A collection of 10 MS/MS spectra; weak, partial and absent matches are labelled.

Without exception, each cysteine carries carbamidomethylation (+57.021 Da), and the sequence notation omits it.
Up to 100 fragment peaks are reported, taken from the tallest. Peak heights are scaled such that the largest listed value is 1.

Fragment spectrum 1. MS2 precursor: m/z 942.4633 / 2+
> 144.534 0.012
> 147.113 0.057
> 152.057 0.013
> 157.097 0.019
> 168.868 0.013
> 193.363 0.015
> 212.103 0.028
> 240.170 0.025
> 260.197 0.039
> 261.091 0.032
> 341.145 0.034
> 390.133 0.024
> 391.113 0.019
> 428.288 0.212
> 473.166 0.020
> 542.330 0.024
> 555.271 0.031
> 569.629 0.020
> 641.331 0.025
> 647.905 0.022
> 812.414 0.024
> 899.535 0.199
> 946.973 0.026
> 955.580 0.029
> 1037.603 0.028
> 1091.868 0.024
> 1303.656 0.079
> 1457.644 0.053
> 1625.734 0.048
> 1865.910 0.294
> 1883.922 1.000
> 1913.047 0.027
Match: EMETLEDHPIFNPAIK - 90%
Labelled peaks: y1 = 147.113, y2 = 260.197, y4 = 428.288, y5 = 542.330, y8 = 899.535, y14++ = 812.414, b2 = 261.091, b3 = 390.133, b4-H2O = 473.166, precursor = 1883.922

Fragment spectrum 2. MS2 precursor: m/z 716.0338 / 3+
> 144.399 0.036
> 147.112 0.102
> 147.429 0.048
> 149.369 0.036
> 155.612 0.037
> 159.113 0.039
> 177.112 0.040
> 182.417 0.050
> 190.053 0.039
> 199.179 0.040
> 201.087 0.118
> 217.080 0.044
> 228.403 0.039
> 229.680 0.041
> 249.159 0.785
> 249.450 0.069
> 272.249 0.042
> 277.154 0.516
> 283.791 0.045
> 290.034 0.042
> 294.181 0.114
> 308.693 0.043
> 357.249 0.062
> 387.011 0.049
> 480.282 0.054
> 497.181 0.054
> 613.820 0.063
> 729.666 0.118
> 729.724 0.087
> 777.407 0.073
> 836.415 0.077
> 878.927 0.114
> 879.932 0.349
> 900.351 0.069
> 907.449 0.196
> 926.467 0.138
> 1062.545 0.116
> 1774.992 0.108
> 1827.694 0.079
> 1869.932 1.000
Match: LYIGNLSDHAGPADLESVFK - 90%
Labelled peaks: y1 = 147.112, y2 = 294.181, y4 = 480.282, y10 = 1062.545, y17++ = 878.927, y18 = 1869.932, b2 = 277.154, y18-H2O++ = 926.467, a2 = 249.159, int ES = 217.080

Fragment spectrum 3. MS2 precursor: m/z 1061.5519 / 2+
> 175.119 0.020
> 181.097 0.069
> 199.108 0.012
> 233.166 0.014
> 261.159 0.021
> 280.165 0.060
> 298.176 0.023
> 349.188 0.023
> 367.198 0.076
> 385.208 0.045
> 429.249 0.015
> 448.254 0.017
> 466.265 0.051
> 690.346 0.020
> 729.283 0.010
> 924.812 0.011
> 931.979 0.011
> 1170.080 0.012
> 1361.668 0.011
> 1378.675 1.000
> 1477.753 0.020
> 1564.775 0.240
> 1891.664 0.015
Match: LFPTVSVPSNLNYSEWLR - 90%
Labelled peaks: y1 = 175.119, y11 = 1378.675, y12 = 1477.753, y13 = 1564.775, b2 = 261.159, a2 = 233.166, int PT-H2O = 181.097, int PT = 199.108, int PTV-H2O = 280.165, int PTV = 298.176, int PTVS = 385.208

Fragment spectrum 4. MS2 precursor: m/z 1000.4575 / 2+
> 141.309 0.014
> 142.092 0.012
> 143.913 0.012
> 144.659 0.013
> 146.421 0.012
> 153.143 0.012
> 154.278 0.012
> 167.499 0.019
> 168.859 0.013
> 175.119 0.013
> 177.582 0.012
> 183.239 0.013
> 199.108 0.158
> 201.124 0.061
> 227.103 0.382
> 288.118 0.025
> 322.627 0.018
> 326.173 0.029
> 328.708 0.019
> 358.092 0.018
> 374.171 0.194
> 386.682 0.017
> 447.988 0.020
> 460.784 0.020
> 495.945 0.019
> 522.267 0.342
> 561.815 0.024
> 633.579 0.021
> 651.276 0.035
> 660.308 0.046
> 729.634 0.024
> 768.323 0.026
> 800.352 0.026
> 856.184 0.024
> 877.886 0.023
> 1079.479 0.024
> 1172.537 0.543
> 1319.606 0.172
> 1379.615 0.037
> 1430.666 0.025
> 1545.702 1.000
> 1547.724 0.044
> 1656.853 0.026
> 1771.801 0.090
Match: DLPEPEFPFQYDPSYR - 99%
Labelled peaks: y1 = 175.119, y4 = 522.267, y6 = 800.352, y9 = 1172.537, y10 = 1319.606, y10++ = 660.308, y12 = 1545.702, y14 = 1771.801, b3 = 326.173, y14-NH3++ = 877.886, a2 = 201.124, int PE-CO = 199.108, int PE = 227.103, int PEF = 374.171, int PFQYD = 651.276

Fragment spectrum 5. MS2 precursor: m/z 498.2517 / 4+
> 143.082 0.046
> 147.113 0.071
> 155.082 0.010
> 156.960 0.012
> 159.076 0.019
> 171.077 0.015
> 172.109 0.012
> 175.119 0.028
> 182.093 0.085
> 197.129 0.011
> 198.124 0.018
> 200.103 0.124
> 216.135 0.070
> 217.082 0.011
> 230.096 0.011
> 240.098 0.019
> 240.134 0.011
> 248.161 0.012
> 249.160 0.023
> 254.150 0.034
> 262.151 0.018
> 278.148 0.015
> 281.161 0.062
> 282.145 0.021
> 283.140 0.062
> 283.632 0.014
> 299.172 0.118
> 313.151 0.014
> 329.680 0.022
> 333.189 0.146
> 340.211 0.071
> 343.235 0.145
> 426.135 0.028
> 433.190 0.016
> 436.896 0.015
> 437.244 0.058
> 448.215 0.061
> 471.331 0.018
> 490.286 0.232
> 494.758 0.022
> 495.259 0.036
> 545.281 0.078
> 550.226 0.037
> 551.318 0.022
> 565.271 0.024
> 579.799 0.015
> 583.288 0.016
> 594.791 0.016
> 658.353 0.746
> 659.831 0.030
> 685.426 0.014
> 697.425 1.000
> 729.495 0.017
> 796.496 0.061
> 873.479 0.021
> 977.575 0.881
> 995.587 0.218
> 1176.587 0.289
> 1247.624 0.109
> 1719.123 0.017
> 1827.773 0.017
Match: EKQQSAAASTDSKPIDASR - 99%
Labelled peaks: y1 = 175.119, y2 = 262.151, y3 = 333.189, y4 = 448.215, y6 = 658.353, y6++ = 329.680, y8 = 873.479, y8++ = 437.244, y9++ = 494.758, y10++ = 545.281, y11 = 1176.587, y12 = 1247.624, y13++ = 659.831, b2-H2O = 240.134, b5-H2O = 583.288

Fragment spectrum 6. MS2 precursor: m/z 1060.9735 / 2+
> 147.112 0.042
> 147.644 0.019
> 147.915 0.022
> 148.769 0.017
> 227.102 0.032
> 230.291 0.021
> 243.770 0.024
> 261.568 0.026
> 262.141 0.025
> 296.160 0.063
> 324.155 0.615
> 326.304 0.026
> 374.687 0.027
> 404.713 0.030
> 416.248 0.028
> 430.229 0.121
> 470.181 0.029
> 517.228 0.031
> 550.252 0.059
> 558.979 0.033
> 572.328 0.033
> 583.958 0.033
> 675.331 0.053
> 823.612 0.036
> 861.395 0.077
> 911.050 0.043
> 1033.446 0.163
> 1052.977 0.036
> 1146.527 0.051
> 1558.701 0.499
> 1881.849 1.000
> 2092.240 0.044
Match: [Gln->pyro-Glu]-QQPPEPEWIGDGEGTSPADK - 90%
Labelled peaks: y1 = 147.112, y2 = 262.141, y4 = 430.229, y7 = 675.331, y9 = 861.395, y11 = 1033.446, y11++ = 517.228, y12 = 1146.527, y15 = 1558.701, y18 = 1881.849, int PE = 227.102, int PPE = 324.155, int PPEPE = 550.252

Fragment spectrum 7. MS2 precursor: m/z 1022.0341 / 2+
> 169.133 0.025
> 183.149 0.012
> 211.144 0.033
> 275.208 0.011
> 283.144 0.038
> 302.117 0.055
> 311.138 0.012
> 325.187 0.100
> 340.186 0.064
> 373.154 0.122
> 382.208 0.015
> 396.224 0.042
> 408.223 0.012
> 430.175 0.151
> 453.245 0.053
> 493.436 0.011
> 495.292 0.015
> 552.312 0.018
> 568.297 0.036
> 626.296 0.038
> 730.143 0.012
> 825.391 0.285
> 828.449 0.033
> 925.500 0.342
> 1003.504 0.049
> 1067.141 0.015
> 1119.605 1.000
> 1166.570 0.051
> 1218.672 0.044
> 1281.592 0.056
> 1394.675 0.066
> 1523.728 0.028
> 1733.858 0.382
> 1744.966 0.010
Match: [Acetyl]-MQAGPVQAVPPPPPVATESK - 90%
Labelled peaks: y8 = 828.449, y9 = 925.500, y11 = 1119.605, y12 = 1218.672, b2 = 302.117, b3 = 373.154, b4 = 430.175, b6 = 626.296, b8 = 825.391, b10-H2O = 1003.504, int PVQ = 325.187, int GPVQ = 382.208, int PVQA = 396.224, int PVQAV = 495.292

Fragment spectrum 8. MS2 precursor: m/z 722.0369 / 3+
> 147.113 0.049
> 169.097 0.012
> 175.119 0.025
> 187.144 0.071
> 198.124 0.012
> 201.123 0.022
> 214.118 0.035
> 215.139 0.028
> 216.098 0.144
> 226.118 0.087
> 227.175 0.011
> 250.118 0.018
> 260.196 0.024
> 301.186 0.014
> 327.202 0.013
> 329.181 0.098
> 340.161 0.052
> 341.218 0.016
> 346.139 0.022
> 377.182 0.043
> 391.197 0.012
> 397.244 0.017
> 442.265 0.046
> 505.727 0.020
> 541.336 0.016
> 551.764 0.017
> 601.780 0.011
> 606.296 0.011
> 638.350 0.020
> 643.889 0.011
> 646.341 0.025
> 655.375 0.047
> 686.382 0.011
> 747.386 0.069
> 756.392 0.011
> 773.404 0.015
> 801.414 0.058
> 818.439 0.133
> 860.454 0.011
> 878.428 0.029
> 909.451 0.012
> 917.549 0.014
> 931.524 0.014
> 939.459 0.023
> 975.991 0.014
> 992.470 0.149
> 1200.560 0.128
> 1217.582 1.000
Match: TNLIVNYLPQNM[Oxidation]TQEELK - 70%; else TNLIVNYLP[Oxidation]QNMTQEELK - 25%
The peaks do not settle the modification site.
Labelled peaks (top candidate): y1 = 147.113, y2 = 260.196, y5 = 646.341, y6 = 747.386, b2 = 216.098, b3 = 329.181, b4 = 442.265, b5 = 541.336, b6 = 655.375, b7 = 818.439, b8 = 931.524, y15-H2O++ = 909.451, b6-NH3 = 638.350, b7-NH3 = 801.414, a3 = 301.186, int IVN = 327.202, int PQN = 340.161, int NLI = 341.218, int VNY = 377.182, int NYL = 391.197

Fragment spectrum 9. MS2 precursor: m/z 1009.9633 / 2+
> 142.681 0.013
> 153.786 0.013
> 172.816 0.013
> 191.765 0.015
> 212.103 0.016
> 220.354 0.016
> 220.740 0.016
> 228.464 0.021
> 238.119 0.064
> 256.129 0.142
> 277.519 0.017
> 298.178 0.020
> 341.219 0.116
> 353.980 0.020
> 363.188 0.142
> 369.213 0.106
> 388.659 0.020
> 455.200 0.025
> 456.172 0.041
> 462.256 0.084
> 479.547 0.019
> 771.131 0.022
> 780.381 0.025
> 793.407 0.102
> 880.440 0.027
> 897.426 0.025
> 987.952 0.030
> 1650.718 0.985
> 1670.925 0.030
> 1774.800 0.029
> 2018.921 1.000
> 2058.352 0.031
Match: APSLPNDEADESPAYVSEK - 90%
Labelled peaks: y3 = 363.188, y4 = 462.256, y7 = 793.407, y8 = 880.440, y15 = 1650.718, b3 = 256.129, b4 = 369.213, b3-H2O = 238.119, a4 = 341.219, precursor = 2018.921, int PN = 212.103, int PSL = 298.178, int PNDE = 456.172

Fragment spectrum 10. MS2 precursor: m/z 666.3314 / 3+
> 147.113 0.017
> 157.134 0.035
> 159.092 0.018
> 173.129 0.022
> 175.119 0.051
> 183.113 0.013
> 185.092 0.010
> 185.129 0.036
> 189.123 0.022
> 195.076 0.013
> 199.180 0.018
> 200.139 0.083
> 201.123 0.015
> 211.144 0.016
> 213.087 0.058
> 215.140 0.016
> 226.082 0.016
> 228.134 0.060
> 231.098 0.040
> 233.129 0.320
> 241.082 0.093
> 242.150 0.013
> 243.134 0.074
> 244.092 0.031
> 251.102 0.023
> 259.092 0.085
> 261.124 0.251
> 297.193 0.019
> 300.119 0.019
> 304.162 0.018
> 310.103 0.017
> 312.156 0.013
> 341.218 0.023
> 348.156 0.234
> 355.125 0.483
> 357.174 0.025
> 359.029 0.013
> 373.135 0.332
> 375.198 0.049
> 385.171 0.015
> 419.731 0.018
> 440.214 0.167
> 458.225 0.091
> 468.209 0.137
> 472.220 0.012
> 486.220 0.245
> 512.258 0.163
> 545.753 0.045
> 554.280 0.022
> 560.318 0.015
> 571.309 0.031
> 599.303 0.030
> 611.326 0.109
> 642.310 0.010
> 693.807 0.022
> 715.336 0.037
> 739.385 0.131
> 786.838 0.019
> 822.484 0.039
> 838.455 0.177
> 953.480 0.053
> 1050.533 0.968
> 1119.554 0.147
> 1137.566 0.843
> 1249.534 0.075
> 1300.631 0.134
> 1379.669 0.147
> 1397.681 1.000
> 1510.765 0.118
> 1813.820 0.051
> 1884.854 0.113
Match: EENLIPYSPDVQVHAER with an M+1 precursor - 90%
Labelled peaks: y1 = 175.119, y2 = 304.162, y3 = 375.198, y4 = 512.258, y5 = 611.326, y6 = 739.385, y7 = 838.455, y7++ = 419.731, y8 = 953.480, y9 = 1050.533, y10 = 1137.566, y11 = 1300.631, y12 = 1397.681, y13 = 1510.765, b2 = 259.092, b3 = 373.135, b4 = 486.220, b5 = 599.303, y10-H2O = 1119.554, y11-NH3++ = 642.310, y12-H2O = 1379.669, b2-H2O = 241.082, b3-H2O = 355.125, b4-H2O = 468.209, a2 = 231.098, a4 = 458.225, a5 = 571.309, int SP = 185.092, int NL-CO = 200.139, int IP = 211.144, int PD = 213.087, int EN-H2O = 226.082, int NL = 228.134, int PY-CO = 233.129, int EN = 244.092, int YS = 251.102, int PY = 261.124, int SPD = 300.119, int PDV = 312.156, int NLI = 341.218, int PYS = 348.156, int ENL = 357.174, int PDVQ = 440.214

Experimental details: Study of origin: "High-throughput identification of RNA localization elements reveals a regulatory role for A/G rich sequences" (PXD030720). Species sampled: Mus musculus. Proteins were proteolysed with trypsin. Spectra were acquired on Q Exactive HF. Charge deconvolution was applied to those fragments whose charge was readable.